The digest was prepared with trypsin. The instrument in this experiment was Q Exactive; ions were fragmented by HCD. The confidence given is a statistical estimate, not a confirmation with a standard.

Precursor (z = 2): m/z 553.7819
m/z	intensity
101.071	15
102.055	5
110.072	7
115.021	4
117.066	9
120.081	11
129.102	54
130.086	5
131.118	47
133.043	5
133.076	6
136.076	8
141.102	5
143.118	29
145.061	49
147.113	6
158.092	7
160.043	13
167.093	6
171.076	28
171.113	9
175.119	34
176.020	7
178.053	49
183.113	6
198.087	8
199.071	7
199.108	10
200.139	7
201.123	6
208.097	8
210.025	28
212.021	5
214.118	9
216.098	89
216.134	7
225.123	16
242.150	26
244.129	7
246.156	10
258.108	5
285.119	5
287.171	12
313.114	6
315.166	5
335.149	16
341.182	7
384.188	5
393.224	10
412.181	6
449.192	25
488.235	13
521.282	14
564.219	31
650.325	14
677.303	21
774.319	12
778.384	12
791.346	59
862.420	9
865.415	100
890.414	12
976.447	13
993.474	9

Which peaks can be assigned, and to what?
101.071: Q immonium | 102.055: E immonium | 120.081: F immonium | 158.092: y1-NH3 | 175.119: y1 | 225.123: b2-NH3 | 242.150: b2 | 246.156: y2 | 393.224: y3 | 488.235: y8-H2O(2+) | 521.282: y4 | 650.325: y5 | 778.384: y6 | 865.415: y7 | 976.447: y8-NH3 | 993.474: y8

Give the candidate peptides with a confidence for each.
IQSQEQFAR (0.99)

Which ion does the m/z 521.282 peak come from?
mz=521.282; ion=y4; description=the last 4 residues (QFAR), charge 1+

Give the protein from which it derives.
MACPF domain-containing protein (BOX15_Mlig022132g2, A0A267E1U5), residues 432 to 440 (other genes whose proteins hold it: 3).